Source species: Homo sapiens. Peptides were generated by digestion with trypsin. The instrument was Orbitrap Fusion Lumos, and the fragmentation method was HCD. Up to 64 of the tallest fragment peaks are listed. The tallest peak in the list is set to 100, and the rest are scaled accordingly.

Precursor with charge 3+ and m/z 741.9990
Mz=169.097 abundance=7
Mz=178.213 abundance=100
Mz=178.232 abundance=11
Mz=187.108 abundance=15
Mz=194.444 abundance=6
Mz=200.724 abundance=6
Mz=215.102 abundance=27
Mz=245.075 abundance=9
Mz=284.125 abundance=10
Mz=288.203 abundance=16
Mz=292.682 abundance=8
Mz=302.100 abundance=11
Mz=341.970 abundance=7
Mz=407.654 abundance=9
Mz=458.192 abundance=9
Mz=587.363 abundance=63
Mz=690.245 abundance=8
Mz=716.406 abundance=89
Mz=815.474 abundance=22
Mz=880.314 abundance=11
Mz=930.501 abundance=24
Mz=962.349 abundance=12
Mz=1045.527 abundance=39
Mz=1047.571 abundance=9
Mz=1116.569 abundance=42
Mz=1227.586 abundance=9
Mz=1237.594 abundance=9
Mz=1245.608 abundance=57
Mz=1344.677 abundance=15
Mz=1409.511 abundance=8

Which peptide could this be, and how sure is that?
1. VDENFDC[+57.0215]VEADDVEGK[+114.0429]IR [99%]

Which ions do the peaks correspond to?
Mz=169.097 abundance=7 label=unknown
Mz=178.213 abundance=100 label=unknown
Mz=178.232 abundance=11 label=unknown
Mz=187.108 abundance=15 label=a2
Mz=194.444 abundance=6 label=unknown
Mz=200.724 abundance=6 label=unknown
Mz=215.102 abundance=27 label=b2
Mz=245.075 abundance=9 label=internal DE
Mz=284.125 abundance=10 label=unknown
Mz=288.203 abundance=16 label=y2
Mz=292.682 abundance=8 label=unknown
Mz=302.100 abundance=11 label=internal ADD
Mz=341.970 abundance=7 label=unknown
Mz=407.654 abundance=9 label=unknown
Mz=458.192 abundance=9 label=b4
Mz=587.363 abundance=63 label=y4
Mz=690.245 abundance=8 label=unknown
Mz=716.406 abundance=89 label=y5
Mz=815.474 abundance=22 label=y6
Mz=880.314 abundance=11 label=b7
Mz=930.501 abundance=24 label=y7
Mz=962.349 abundance=12 label=b8-NH3
Mz=1045.527 abundance=39 label=y8
Mz=1047.571 abundance=9 label=unknown
Mz=1116.569 abundance=42 label=y9
Mz=1227.586 abundance=9 label=y10-H2O
Mz=1237.594 abundance=9 label=unknown
Mz=1245.608 abundance=57 label=y10
Mz=1344.677 abundance=15 label=y11
Mz=1409.511 abundance=8 label=b12

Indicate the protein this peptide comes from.
Histone acetyltransferase type B catalytic subunit (HAT1, O14929), residues 95 to 112.